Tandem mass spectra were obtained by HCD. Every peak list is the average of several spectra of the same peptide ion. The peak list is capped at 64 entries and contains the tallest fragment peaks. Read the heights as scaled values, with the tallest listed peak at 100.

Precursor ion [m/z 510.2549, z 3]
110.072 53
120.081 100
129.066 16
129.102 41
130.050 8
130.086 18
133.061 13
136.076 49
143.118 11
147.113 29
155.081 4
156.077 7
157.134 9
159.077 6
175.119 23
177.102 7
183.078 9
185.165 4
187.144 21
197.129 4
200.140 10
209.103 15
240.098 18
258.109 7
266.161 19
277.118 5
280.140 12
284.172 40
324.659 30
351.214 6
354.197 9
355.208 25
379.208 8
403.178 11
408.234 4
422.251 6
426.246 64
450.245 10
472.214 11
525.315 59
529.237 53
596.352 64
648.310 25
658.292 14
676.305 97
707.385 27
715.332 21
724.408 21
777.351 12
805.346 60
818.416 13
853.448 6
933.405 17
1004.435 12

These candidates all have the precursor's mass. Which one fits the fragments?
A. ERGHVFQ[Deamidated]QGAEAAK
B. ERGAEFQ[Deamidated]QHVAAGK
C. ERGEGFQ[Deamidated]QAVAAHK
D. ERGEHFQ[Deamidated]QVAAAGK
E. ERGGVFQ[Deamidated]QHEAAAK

Candidate C: ERGEGFQ[Deamidated]QAVAAHK.

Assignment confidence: near certain
Peaks accounted for: 147.11 [y1], 284.17 [y2], 355.21 [y3], 426.25 [y4], 525.32 [y5], 596.35 [y6], 724.41 [y7], 853.45 [y8], 472.21 [b4], 529.24 [b5], 676.31 [b6], 805.35 [b7], 403.18 [b7++], 933.41 [b8], 1004.44 [b9], 129.10 [y1-H2O], 130.09 [y1-NH3], 266.16 [y2-H2O], 408.23 [y4-H2O], 707.39 [y7-NH3], 354.20 [y7-NH3++], 658.29 [b6-H2O], 648.31 [a6], 777.35 [a7], 209.10 [AH internal], 258.11 [Q[Deamidated]Q internal], 277.12 [FQ[Deamidated] internal], 280.14 [AAH internal], 379.21 [VAAH internal], 110.07 [imm H], 120.08 [imm F]